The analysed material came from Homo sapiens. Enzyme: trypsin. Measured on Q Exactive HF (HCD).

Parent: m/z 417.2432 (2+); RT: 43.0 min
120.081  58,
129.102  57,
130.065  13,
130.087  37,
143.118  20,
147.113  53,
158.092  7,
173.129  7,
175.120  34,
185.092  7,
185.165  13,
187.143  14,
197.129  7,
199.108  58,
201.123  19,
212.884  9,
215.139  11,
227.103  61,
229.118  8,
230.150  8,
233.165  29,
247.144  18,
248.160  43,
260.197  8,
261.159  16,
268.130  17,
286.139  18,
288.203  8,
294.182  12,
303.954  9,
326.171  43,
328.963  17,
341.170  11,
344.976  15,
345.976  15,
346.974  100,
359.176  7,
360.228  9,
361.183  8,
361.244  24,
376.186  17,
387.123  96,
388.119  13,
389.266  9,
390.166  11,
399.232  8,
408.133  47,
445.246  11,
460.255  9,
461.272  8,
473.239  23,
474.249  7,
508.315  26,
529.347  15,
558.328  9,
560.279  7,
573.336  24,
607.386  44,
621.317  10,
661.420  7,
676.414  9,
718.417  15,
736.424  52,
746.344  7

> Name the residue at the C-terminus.
Lysine [K].

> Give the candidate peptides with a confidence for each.
PEVFLTK [99%]

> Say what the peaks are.
120.081,imm(F)
129.102,y1-H2O
130.087,y1-NH3
147.113,y1
199.108,a2
227.103,b2
230.150,y2-H2O
248.160,y2
326.171,b3
360.228,VFL internal
361.244,y3
376.186,EVF internal
445.246,a4
473.239,b4
508.315,y4
607.386,y5
718.417,y6-H2O
736.424,y6

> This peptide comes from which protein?
Vitamin D-binding protein (GC, Q3MHN5, Bos taurus), residues 356 to 362.

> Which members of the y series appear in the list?
y1, y2, y3, y4, y5 and y6.

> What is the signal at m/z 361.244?
That's y3 at m/z 361.244, in other words the last 3 residues (LTK), charge 1+.